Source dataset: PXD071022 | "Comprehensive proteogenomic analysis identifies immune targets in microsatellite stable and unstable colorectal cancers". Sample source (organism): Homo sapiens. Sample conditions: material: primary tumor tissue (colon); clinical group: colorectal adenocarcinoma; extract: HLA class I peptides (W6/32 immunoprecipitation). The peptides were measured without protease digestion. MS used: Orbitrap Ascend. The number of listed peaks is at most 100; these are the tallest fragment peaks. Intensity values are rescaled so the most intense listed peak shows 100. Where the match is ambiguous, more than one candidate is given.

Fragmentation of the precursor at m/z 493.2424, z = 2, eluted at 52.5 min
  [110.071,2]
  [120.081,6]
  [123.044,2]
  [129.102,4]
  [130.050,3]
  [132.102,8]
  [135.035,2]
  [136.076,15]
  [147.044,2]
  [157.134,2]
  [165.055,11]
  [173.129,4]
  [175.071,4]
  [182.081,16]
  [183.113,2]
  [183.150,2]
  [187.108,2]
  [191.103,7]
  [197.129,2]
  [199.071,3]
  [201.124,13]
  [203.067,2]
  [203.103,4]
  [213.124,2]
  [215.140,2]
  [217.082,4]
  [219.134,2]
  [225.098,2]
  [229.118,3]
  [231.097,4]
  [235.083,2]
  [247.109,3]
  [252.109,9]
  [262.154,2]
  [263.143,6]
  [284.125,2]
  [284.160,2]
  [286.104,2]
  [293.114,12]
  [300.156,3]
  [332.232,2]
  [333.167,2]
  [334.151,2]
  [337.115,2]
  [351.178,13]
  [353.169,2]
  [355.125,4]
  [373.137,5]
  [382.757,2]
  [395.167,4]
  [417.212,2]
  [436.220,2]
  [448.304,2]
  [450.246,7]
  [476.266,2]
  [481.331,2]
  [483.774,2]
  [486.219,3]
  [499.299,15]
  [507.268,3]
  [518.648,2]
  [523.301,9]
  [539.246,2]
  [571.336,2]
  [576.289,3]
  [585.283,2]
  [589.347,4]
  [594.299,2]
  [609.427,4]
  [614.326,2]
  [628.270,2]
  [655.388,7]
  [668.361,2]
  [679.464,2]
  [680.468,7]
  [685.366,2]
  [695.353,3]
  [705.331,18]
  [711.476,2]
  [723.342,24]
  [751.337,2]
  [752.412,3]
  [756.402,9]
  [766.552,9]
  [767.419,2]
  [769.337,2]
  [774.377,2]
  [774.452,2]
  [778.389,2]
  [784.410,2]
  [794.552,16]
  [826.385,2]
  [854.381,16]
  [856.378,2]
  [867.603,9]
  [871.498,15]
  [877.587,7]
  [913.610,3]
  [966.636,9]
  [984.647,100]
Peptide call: NHVVGSEMI
Estimated confidence: 0.99
PTMs: none
Explained intensity: 22%
Taxon: Homo sapiens
Measured neutral mass: 984.470 Da
Explained peaks: 110.07 = H immonium, 132.10 = y(1)+, 235.08 = b(2)-NH3+, 252.11 = b(2)+, 263.14 = y(2)+, 333.17 = b(3)-H2O+, 334.15 = b(3)-NH3+, 351.18 = b(3)+, 353.17 = b(7)-H2O++, 436.22 = y(8)++, 450.25 = b(4)+, 507.27 = b(5)+, 576.29 = b(6)-H2O+, 594.30 = b(6)+, 695.35 = a(7)+, 705.33 = b(7)-H2O+, 723.34 = b(7)+, 826.39 = a(8)+, 854.38 = b(8)+